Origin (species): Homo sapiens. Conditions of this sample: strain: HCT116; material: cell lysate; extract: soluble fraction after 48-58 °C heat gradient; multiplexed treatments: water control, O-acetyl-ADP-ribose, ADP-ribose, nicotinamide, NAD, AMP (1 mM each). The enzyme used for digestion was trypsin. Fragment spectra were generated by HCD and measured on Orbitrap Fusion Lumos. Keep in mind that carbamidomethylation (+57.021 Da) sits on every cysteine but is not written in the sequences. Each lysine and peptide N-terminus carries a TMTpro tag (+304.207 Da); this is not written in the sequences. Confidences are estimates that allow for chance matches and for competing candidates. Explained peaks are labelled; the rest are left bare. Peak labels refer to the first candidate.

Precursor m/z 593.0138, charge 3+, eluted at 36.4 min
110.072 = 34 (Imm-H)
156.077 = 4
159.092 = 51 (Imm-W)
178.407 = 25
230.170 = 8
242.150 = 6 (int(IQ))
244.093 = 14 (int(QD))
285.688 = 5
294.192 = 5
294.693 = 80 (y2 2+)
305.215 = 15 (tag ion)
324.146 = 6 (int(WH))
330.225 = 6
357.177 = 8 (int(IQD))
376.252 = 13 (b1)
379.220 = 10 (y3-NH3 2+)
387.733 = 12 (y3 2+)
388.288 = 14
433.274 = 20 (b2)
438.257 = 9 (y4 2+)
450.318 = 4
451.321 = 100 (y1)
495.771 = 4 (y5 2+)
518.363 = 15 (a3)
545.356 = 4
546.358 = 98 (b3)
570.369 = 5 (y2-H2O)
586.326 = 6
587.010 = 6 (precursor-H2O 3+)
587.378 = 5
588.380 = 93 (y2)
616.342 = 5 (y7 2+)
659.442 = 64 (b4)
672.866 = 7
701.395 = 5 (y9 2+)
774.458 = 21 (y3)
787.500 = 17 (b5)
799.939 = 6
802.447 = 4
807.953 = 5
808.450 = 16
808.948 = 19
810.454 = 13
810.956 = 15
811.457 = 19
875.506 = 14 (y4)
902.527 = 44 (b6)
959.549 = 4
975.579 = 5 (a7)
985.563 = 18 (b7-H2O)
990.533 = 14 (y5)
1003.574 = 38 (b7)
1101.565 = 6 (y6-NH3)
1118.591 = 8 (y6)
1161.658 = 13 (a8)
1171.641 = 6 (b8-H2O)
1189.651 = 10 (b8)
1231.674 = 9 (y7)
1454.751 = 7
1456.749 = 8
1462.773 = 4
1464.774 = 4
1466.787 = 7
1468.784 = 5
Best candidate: AGIIQDTWHK
Probability correct: 99%
Formula: C69[13C]14H131N17[15N]4O21; Monoisotopic mass: 1776.0179 Da; Matched intensity: 80%; Protein match: Ribosome-binding protein 1 (RRBP1, Q9P2E9); Observed mass: 1776.020 Da; Residues the ladder does not order: none